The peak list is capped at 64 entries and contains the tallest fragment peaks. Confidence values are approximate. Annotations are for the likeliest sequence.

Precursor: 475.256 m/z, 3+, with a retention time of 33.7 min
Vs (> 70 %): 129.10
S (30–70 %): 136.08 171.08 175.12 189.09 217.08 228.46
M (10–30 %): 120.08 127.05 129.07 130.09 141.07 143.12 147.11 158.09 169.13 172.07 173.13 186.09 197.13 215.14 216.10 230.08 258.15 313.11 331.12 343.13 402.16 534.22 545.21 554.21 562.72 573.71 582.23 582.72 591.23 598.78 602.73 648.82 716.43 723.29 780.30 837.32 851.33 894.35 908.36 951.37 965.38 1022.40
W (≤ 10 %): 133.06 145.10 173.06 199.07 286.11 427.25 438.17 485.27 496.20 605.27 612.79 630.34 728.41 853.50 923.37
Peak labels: 129.10 [y1-H2O]; 147.11 [y1]; 130.09 [y1-NH3]; 716.43 [y6]; 258.15 [y2-H2O]; 427.25 [y7 2+]; 853.50 [y7]
Ranking: {"(ac)-AELNTHVNVKEK": 0.90}
Modified residues: acetylation on the N-terminus
Theoretical neutral mass: 1422.7467 Da
Bond coverage: 3 of 11
From protein: SPATS2-like protein (SPATS2L, Q9NUQ6)
Neutral mass: 1422.746 Da
Order not fixed by the main ion series: A1-T5, V7-E11

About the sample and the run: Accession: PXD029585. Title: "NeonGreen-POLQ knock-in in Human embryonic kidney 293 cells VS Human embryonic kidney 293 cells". The biological source of the sample is Homo sapiens. The sample: strain: HEK-293T; material: nuclear extract; extract: mNeonGreen-Trap immunoprecipitation. Peptides were produced with trypsin as the protease. Fragmentation by HCD; spectra measured on Orbitrap Exploris 480.